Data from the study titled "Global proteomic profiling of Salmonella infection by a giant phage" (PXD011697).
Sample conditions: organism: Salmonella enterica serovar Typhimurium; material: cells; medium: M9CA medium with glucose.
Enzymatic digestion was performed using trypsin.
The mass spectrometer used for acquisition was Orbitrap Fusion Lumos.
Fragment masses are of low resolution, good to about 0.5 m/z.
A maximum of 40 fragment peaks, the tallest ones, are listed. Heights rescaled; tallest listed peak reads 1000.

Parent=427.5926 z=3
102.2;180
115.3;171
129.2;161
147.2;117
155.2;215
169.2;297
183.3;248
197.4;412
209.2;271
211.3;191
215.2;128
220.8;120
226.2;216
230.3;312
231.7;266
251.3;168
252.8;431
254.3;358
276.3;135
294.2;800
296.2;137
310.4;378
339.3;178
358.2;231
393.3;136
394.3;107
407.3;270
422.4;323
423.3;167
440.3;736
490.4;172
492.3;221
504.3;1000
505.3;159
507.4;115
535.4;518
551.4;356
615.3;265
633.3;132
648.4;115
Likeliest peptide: [+26.0157]-AKPVLLEPIM[+15.9949]K
Est. probability: 85%
Alternative assignments: -
Modifications: an acetaldehyde adduct on the N-terminus and oxidation on M10 | Theoretical neutral mass: 1279.7574 Da | Precursor error: -1.1 ppm | Intensity explained: 41% | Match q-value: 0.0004 | Observed mass: 1279.756 Da | Order not shown by the fragments: A1-K2, P3-V4
What each peak is: [(129.2, "y1-18"), (147.2, "y1"), (209.2, "b2-17"), (226.2, "b2"), (252.8, "y4^2+"), (294.2, "y2"), (407.3, "y3"), (422.4, "b4"), (504.3, "y4"), (505.3, "y4 13C"), (535.4, "b5"), (633.3, "y5"), (648.4, "b6")]